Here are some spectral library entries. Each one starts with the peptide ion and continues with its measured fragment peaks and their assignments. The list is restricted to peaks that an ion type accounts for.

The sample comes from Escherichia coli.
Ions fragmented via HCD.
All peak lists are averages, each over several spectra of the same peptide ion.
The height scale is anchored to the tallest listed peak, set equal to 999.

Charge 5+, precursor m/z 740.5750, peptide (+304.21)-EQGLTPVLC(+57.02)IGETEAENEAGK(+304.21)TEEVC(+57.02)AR
101.072[447] (imm. Q)
102.056[888] (imm. E)
133.044[523] (imm. C(cam))
175.120[733] (y1)
305.211[691] (tag ion)
310.213[377] (int. PVL)
406.190[274] (y3)
434.256[915] (b1)
470.243[344] (int. PVLC(+57.02))
505.259[279] (y4)
562.310[372] (b2)
634.301[337] (y5)
704.428[259] (a4)
712.881[749] (y10++)
732.421[999] (b4)
777.402[240] (y11++)
815.457[404] (b5-H2O)
833.471[982] (b5)
864.390[486] (y7)
898.946[281] (y13++)
934.462[452] (y14++)
1029.587[347] (b7)
1049.510[335] (y16++)
Certainty: firm

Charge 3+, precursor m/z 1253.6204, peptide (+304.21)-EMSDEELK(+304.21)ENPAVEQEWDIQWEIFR
141.104[217] (int. PA-CO)
159.093[96] (imm. W)
169.098[138] (int. PA)
175.121[472] (y1)
259.096[106] (int. EE)
305.212[354] (tag ion)
322.190[106] (y2)
434.256[999] (b1)
435.270[290] (y3)
565.299[288] (b2)
767.354[473] (b4)
785.919[214] (b8++)
850.438[266] (b9++)
878.460[206] (y6)
896.398[181] (b5)
907.462[495] (b10++)
955.980[105] (b11++)
991.537[726] (y7)
1025.442[353] (b6)
1041.031[127] (b13++)
1106.563[129] (y8)
1107.581[98] (y8 13C)
1138.521[252] (b7)
1292.640[277] (y9)
1678.786[404] (y12)
1777.852[197] (y13)
Certainty: firm

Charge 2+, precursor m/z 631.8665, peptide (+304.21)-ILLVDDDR
158.094[129] (y1-NH3)
175.120[926] (y1)
199.182[65] (int. LL-CO)
227.177[115] (int. LL)
273.121[100] (y2-NH3)
290.148[999] (y2)
305.211[236] (tag ion)
390.302[107] (a1)
405.176[298] (y3)
418.297[503] (b1)
503.177[46] (y4-NH3)
520.205[65] (y4)
531.383[195] (b2)
619.273[99] (y5)
644.468[102] (b3)
732.358[160] (y6)
845.444[335] (y7)
973.593[58] (b6)
Certainty: firm

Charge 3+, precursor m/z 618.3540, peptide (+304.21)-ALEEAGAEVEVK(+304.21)
102.056[615] (imm. E)
258.110[134] (int. EAG)
305.211[219] (tag ion)
376.249[447] (b1)
451.318[999] (y1)
489.334[306] (b2)
550.387[504] (y2)
661.419[113] (y3-H2O)
679.431[356] (y3)
747.420[422] (b4)
778.500[154] (y4)
818.458[213] (b5)
875.480[475] (b6)
907.540[52] (y5)
918.518[54] (a7)
946.517[291] (b7)
1075.561[413] (b8)
Certainty: firm

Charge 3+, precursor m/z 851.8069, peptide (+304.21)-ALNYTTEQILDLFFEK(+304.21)
101.072[349] (imm. Q)
102.056[366] (imm. E)
136.077[604] (imm. Y)
185.094[152] (int. TT-H2O)
201.125[147] (int. LD-CO)
203.105[142] (int. TT)
213.089[138] (int. TE-H2O)
229.120[242] (int. LD)
231.099[292] (int. TE)
240.100[277] (int. EQ-H2O)
258.111[247] (int. EQ)
305.212[295] (tag ion)
342.205[259] (int. ILD)
359.159[250] (int. TEQ)
376.250[597] (b1)
451.320[999] (y1)
489.335[404] (b2)
562.353[156] (y2-H2O)
580.364[575] (y2)
603.380[722] (b3)
604.394[182] (b3 13C)
727.433[828] (y3)
766.445[567] (b4)
849.484[175] (b5-H2O)
867.493[537] (b5)
874.504[578] (y4)
950.532[260] (b6-H2O)
968.542[327] (b6)
987.588[162] (y5)
1097.586[433] (b7)
1102.617[245] (y6)
1197.655[124] (a8)
1215.703[168] (y7)
1225.647[856] (b8)
1338.733[142] (b9)
1566.844[110] (b11)
Certainty: firm